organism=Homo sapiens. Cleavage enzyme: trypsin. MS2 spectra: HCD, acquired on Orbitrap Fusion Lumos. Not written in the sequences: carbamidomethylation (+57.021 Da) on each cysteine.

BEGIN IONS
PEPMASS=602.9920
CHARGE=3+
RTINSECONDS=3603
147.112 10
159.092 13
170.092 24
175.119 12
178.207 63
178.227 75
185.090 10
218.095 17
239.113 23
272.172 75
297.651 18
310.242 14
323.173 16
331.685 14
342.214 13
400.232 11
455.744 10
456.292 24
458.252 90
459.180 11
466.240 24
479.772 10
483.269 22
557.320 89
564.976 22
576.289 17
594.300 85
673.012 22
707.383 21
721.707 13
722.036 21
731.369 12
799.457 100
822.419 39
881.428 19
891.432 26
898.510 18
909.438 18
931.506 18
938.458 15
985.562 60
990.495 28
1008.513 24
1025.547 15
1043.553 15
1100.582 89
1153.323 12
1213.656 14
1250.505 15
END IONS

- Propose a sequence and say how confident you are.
  HTLNQIDSVK(+114.04)VWPR
Confidence: 0.99
Not ruled out: none found

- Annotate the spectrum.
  [(175.12, "y1"), (272.17, "y2"), (458.25, "y3"), (557.32, "y4"), (799.46, "y5"), (400.23, "y5++"), (985.56, "y7"), (1100.58, "y8"), (1213.66, "y9"), (239.11, "b2"), (466.24, "b4"), (594.30, "b5"), (297.65, "b5++"), (707.38, "b6"), (822.42, "b7"), (909.44, "b8"), (1008.51, "b9"), (576.29, "b5-H2O"), (891.43, "b8-H2O"), (990.50, "b9-H2O"), (342.21, "int(VK(+114.04))"), (159.09, "W immonium")]

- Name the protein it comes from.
  Alpha-2-HS-glycoprotein (AHSG, P12763, Bos taurus), residues 58 to 71.